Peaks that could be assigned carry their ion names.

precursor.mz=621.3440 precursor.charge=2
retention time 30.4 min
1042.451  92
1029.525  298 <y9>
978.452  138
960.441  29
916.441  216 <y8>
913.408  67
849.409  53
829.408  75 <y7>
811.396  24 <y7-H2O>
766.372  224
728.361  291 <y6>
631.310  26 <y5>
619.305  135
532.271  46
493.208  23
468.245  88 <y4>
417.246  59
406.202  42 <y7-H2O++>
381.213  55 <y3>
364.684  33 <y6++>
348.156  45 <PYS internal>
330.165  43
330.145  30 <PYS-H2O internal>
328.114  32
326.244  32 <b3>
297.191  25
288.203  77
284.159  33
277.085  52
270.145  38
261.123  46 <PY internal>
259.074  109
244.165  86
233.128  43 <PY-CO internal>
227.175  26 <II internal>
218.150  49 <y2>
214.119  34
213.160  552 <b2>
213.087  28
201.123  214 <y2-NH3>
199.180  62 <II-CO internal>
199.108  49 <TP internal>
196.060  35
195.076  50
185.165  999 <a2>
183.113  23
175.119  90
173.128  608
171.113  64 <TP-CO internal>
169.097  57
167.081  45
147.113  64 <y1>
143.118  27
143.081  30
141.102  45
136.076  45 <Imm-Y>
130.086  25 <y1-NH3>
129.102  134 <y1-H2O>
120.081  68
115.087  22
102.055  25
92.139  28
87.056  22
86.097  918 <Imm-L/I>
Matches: {"VIISTPYSYAK": "very high"}
Modifications: none
Chemical formula: C59H92N12O17
Monoisotopic mass: 1240.6703 Da
Precursor mass error: +2.5 ppm
Matched intensity: 64%
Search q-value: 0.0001
Protein match: Glycosyl transferase group 1 (Cthe_3114, A3DK30)
Species: Acetivibrio thermocellus
Measured neutral mass: 1240.673 Da

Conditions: Conditions of this sample: organism: SEM1b microbial consortium (Ruminiclostridium thermocellum, Coprothermobacter proteolyticus, Methanothermobacter thermautotrophicus and others); material: cells from culture; medium: spruce cellulose medium; time: 23 h. Proteolytic enzyme: trypsin. Instrument = Q Exactive; fragmentation = HCD.